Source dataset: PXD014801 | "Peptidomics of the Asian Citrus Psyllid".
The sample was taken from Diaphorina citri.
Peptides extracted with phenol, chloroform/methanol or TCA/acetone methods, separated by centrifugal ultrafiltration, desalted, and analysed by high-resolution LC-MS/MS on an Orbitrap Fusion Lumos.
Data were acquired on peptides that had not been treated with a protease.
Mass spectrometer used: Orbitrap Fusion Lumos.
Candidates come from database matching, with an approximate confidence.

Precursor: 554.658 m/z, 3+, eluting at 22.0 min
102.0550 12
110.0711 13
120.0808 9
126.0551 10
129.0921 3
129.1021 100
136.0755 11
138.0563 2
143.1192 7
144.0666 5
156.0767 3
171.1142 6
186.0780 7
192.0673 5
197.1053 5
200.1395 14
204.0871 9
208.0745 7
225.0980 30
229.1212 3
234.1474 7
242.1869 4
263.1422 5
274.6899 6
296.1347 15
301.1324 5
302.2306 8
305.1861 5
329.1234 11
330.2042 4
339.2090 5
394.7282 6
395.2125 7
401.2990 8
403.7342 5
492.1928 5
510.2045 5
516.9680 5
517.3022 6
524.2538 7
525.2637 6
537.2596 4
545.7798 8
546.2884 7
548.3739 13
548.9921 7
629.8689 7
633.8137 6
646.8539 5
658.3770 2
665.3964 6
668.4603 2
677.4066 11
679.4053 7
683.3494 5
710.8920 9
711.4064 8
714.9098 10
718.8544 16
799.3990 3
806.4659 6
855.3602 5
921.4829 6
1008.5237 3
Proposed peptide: LKKNIAKGEEFVAKS
Estimated probability: 90%
Competing matches: none found
Modifications: none; Molecular formula: C75H128N20O22; Bond coverage: 7 of 14; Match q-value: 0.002; Protein: Malate dehydrogenase, mitochondrial (LOC103509286, A0A3Q0IXQ7); Position in protein: 235-249; Organism: Diaphorina citri; Neutral mass: 1660.952 Da
Ions assigned:
| m/z | ion |
|---|---|
| 234.15 | y2+ |
| 305.19 | y3+ |
| 646.85 | y12++ |
| 710.89 | y13++ |
| 516.97 | y14+++ |
| 242.19 | b2+ |
| 668.46 | b6+ |
| 629.87 | b11++ |
| 679.41 | b12++ |
| 548.99 | p-NH3+++ |
| 102.06 | immonium E |
| 120.08 | immonium F |
| 517.30 | y14+++ M+1 |